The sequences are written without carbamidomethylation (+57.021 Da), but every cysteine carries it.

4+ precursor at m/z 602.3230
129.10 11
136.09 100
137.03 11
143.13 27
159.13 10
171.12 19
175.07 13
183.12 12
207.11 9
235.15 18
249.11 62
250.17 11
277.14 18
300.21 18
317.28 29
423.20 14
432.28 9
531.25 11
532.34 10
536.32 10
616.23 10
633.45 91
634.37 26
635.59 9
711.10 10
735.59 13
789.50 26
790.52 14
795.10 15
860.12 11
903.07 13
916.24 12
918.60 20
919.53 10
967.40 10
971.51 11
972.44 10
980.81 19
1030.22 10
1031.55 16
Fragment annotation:
- 175.07: y1
- 423.20: y3
- 536.32: y4
- 633.45: y5
- 317.28: y5^2
- 789.50: y7
- 918.60: y8
- 1031.55: y9
- 795.10: y13^2
- 916.24: y15^2
- 980.81: y16^2
- 1030.22: y17^2
- 277.14: b2
- 971.51: y16-H2O^2
- 249.11: a2
- 136.09: imm Y
- 634.37: y5 M+1
- 790.52: y7 M+1
- 919.53: y8 M+1
Suggested sequence: LYAVELEHYEKLEGVPLTFR - 99%
Chemical formula: C113H172N26O32
Backbone bonds with an ion: 12 of 19
From protein: Proteasome subunit beta (prcB, A0QZ47)
Protein positions: 120-139
Protein's organism: Mycolicibacterium smegmatis
Residues whose order the peaks leave open: L1-Y2, L6-E7, H8-K11, G14-V15, T18-F19

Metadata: Taxon: Mycolicibacterium smegmatis. Conditions of this sample: material: whole cells; medium: Middlebrook 7H9; time: mid-exponential phase (OD600 0.8); genotype: wild type. Cleavage enzyme: trypsin. The instrument used was Orbitrap Fusion. Low-resolution MS/MS; allow 0.5 m/z on fragment masses.